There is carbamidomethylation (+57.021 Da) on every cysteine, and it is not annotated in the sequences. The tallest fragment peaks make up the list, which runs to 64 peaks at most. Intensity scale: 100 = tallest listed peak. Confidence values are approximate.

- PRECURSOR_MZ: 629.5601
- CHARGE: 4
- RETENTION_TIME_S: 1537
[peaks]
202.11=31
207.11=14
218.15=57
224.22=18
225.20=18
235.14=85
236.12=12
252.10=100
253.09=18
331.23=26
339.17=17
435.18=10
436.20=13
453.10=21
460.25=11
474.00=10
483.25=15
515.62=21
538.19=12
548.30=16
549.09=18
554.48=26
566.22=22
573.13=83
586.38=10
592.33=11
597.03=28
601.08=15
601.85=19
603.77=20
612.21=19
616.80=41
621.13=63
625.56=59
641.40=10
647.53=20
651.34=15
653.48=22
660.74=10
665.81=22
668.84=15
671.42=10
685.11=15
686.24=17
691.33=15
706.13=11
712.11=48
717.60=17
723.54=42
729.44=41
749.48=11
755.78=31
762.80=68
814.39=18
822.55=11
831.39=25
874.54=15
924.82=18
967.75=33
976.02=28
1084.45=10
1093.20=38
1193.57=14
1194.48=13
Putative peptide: NHSNITTSHTYDDRVNTVEIAK (99%)
Mods: none
Chemical formula: C105H167N33O39
Protein match: Biotin synthase (bioB, P53557)
Residues: 173-194
Species: Bacillus subtilis
Order taken from the database: N1-H2, Y11-V18, A21-K22
Assigned peaks:
m/z 252.10: b2
m/z 762.80: y13++
m/z 218.15: y2
m/z 712.11: y12++
m/z 1093.20: b19++
m/z 755.78: y20+++
m/z 331.23: y3
m/z 831.39: y14++
m/z 566.22: b5
m/z 453.10: b4
m/z 924.82: y16++
m/z 686.24: b12++ or b18+++
m/z 339.17: b3
m/z 874.54: y15++
m/z 460.25: y4
m/z 435.18: b4-H2O

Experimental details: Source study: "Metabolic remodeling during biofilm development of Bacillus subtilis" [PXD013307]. Species sampled: Bacillus subtilis subsp. subtilis NCIB 3610 = ATCC 6051 = DSM 10. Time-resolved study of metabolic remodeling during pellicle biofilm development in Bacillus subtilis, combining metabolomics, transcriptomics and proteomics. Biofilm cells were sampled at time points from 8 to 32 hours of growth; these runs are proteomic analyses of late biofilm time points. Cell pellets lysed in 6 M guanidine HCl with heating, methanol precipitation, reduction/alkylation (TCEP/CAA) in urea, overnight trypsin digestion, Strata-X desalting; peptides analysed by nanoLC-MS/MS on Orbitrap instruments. Sample conditions: strain: NCIB 3610; material: pellicle biofilm cells; time: 28 h. Cleaved with trypsin. Fragmentation used: HCD. MS2 resolution: low (0.5 m/z tolerance).